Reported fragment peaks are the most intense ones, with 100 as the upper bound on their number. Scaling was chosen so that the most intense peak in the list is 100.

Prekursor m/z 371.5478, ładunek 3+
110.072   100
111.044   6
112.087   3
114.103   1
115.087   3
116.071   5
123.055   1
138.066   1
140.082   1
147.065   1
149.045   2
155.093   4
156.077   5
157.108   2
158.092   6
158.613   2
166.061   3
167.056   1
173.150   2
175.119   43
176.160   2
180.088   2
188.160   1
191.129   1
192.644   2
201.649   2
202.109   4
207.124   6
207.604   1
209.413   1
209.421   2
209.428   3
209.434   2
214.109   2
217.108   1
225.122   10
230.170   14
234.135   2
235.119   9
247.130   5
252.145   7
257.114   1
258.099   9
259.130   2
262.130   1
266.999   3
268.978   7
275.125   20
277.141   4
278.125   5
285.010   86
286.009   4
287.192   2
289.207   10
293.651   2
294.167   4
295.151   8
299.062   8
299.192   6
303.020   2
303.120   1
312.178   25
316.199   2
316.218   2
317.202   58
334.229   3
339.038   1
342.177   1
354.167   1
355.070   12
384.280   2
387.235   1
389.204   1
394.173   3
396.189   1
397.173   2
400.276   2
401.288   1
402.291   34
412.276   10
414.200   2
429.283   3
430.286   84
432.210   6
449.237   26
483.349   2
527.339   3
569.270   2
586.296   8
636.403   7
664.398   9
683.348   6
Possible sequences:
1. [TMT6plex]-SIPHHHR: near certain, 99%
Modifications: a TMT 6/10/11-plex tag on the N-terminus
Elemental formula: C46[13C]4H78N17[15N]O11
Calculated mass: 1111.6202 Da
Mass error: +1.2 ppm
Bonds covered: 6 of 6
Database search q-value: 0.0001
Observed mass: 1111.622 Da
Identified fragments: 110.072 [imm(H)]; 112.087 [imm(R-NH3)]; 157.108 [y1-H2O]; 158.092 [y1-NH3]; 175.119 [y1]; 207.124 [int(PH-CO)]; 225.122 [y3 2+]; 230.170 [intact tag]; 235.119 [int(PH)]; 247.130 [int(HH-CO)]; 275.125 [int(HH)]; 289.207 [a1]; 293.651 [y4 2+]; 294.167 [y2-H2O]; 295.151 [y2-NH3]; 312.178 [y2]; 317.202 [b1]; 342.177 [y5 2+]; 402.291 [a2]; 412.276 [b2-H2O]; 430.286 [b2]; 432.210 [y3-NH3]; 449.237 [y3]; 527.339 [b3]; 569.270 [y4-NH3]; 586.296 [y4]; 636.403 [a4]; 664.398 [b4]; 683.348 [y5]

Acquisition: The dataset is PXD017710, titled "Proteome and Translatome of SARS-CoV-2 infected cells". Sampled organism(s): Homo sapiens. Sample details: run type: fraction series; material: cells; fraction: 8. Digestion protease: trypsin. Data were collected with HCD fragmentation on Q Exactive HF.